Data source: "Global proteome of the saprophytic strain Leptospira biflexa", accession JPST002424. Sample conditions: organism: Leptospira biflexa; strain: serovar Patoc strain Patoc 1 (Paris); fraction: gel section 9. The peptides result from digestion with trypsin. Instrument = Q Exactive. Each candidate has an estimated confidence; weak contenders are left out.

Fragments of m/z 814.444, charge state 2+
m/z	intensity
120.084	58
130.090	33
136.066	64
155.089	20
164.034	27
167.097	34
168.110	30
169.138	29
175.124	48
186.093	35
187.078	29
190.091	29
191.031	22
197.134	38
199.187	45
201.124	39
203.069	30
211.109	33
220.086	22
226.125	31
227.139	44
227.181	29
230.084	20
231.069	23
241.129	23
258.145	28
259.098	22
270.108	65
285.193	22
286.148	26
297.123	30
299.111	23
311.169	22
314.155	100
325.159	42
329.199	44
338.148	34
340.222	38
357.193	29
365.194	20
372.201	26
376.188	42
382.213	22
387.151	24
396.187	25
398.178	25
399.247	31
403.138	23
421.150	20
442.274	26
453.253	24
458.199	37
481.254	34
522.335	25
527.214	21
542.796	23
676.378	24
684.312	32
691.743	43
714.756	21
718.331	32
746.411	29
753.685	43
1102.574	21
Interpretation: ANAGIVADAVALSVDGGK (fairly high, 90%)
Explained intensity: 15% | Cleavages seen: 5 of 17 | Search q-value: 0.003 | Residues the ladder does not order: A1-N2, A3-G4, I5-V6, A7-V10, A11-V14, D15-K18
Identified fragments: 314.16 -> b4, 376.19 -> y4, 186.09 -> b2, 130.09 -> y1-17, 297.12 -> b4-17, 746.41 -> y8, 542.80 -> y12-18^2, 1102.57 -> y12